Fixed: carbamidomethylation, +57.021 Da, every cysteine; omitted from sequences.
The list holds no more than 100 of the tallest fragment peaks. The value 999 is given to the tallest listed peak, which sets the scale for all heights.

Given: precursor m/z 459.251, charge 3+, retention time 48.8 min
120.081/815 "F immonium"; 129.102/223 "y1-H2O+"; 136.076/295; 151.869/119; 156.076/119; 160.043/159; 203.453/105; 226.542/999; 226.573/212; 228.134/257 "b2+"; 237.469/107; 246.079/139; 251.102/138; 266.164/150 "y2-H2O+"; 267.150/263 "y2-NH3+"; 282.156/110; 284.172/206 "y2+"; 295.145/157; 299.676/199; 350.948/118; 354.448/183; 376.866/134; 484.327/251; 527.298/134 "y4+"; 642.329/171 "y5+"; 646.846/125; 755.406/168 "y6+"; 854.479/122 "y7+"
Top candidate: VQFFVLDDKHK
How sure: firm
Lower-ranked matches: none in contention
Modified residues: none | Monoisotopic mass: 1374.7296 Da | Explained intensity: 41% | Cleavages seen: 6 of 10

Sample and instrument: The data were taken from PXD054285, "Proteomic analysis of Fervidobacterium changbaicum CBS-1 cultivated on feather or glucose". organism=Fervidobacterium changbaicum. Recorded for this sample: strain: CBS-1; genome: CP026721. Protease for the digest: trypsin. The instrument was Orbitrap Exploris 480.